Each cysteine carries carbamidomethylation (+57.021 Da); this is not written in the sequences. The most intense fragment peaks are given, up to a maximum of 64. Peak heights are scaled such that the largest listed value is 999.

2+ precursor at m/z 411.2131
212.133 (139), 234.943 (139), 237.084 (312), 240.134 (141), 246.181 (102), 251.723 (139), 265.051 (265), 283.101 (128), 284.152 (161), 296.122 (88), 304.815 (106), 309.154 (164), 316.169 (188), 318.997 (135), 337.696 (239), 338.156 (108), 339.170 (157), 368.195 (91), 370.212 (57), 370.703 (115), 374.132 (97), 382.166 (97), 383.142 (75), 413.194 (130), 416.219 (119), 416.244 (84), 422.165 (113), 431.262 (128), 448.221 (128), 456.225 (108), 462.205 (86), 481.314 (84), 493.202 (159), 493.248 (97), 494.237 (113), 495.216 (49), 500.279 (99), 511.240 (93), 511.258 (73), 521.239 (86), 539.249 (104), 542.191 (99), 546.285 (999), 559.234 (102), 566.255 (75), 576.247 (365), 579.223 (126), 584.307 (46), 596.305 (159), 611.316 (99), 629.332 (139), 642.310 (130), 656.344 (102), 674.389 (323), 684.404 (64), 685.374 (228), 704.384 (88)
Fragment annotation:
* 246.181 = y2 +VK
* 431.262 = y4 +AN
* 546.285 = y5 +D
* 674.389 = y6 +K
* 337.696 = y6++
* 462.205 = b4
* 576.247 = b5 +N
* 338.156 = b6++ +V
* 374.132 = b3-NH3
* 611.316 = b6-CH4SO
Proposed sequence: M[Oxidation]KDANVK
Conf.: secure
Other contenders: none found
PTMs: oxidation on M1
Monoisotopic mass: 820.4113 Da
Intensity explained: 31%
Backbone bonds with an ion: 6 of 6
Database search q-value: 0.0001
Organism: Caulobacter vibrioides

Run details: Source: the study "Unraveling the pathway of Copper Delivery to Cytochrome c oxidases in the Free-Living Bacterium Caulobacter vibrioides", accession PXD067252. The analysed material came from Caulobacter vibrioides NA1000. Recorded for this sample: strain: NA1000; material: whole cells. Protease: trypsin. Instrument for these spectra: timsTOF Pro.